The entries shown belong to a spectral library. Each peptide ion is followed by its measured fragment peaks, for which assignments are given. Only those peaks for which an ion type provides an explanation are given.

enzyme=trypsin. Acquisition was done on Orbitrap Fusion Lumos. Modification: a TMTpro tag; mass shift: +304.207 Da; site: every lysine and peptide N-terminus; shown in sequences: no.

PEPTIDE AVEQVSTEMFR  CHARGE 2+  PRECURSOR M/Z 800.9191
322.185 50 y2
376.252 100 b1
453.225 71 y3
475.319 70 b2
604.364 78 b3
732.419 57 b4
997.473 65 y8
1126.514 63 y9
1225.596 81 y10
ID confidence: secure, 98%

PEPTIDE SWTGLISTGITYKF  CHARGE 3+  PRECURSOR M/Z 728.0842
305.212 13 cleaved tag
578.323 10 b2
598.384 44 y2
736.395 68 b4
761.449 22 y3
849.478 100 b5
862.495 31 y4
962.562 28 b6
1032.599 10 y6
ID confidence: secure, 99%